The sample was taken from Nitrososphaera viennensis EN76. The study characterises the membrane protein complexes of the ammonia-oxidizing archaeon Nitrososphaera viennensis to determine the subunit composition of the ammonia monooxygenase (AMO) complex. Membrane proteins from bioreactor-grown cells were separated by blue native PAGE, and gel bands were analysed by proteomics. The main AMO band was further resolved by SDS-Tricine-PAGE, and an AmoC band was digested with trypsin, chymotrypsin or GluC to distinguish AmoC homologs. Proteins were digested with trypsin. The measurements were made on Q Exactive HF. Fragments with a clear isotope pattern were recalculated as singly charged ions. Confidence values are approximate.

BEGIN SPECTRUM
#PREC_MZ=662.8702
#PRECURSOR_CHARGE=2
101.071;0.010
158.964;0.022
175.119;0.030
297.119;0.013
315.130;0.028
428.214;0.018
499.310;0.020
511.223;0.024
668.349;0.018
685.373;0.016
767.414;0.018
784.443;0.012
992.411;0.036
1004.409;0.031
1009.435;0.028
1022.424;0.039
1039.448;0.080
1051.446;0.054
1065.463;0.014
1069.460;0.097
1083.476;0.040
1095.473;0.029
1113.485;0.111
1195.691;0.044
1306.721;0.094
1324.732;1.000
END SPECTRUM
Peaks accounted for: 101.071 immonium Q, 175.119 y1, 297.119 b3-18, 315.130 b3, 428.214 b4, 499.310 y4, 668.349 y6-17, 685.373 y6, 767.414 y7-17, 784.443 y7, 1195.691 y11, 1324.732 precursor
Possible identities:
- EGQLIVGEPARR [90%]
Molecular formula: C56H97N19O18; Calculated monoisotopic mass: 1323.7259 Da; Explained intensity: 64%; Bond coverage: 7 of 11; Neutral mass: 1323.726 Da; Order not fixed by the main ion series: G2-Q3, G7-E8, P9-R11